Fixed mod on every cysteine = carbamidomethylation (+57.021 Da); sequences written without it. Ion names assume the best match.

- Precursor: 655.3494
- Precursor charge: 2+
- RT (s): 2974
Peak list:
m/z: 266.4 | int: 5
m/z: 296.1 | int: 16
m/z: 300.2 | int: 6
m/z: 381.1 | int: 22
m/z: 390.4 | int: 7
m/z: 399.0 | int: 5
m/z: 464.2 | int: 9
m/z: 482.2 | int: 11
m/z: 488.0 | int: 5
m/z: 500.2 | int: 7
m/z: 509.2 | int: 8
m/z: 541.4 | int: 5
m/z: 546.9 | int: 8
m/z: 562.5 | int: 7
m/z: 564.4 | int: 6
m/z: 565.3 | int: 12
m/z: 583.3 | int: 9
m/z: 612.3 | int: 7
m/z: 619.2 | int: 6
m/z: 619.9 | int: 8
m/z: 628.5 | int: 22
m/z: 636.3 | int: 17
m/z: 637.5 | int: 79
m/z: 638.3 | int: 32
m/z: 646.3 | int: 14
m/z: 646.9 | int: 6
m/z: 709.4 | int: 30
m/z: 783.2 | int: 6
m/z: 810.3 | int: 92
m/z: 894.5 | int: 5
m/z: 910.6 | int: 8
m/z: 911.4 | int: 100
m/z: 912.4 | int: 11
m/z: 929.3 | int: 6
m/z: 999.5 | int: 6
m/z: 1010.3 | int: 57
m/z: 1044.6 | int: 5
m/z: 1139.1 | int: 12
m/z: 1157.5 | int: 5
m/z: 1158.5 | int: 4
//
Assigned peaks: {"y2": 266.4, "y4": 509.2, "y6": 709.4, "y7": 810.3, "y8": 911.4, "y9": 1010.3, "y10²⁺": 562.5, "b3": 300.2, "b4": 399.0, "b5": 500.2, "b9": 929.3, "b10": 1044.6, "b11": 1157.5, "y8-NH3": 894.5, "b5-H2O": 482.2, "b6-H2O": 583.3, "b8-H2O": 783.2, "y3 or b4-H2O": 381.1, "precursor-H2O²⁺": 646.3, "b11+i": 1158.5}
First choice: EGIVTTAEQDIK(+6.02) (confident)
Chemical formula: C49[13C]6H94N14O22
Error: -2.0 ppm
Explained intensity: 59%
Bonds covered: 9 of 11

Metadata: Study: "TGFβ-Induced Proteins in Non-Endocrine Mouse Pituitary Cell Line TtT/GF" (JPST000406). Species of origin: Mus musculus. The sample: strain: TtT/GF; material: cultured cells; silac mix: vehicle (light) and TGFβ (heavy); fraction: fraction 2. Proteolysis: trypsin. Instrument used: LTQ Orbitrap. The fragment scans are low resolution (about ±0.5 m/z).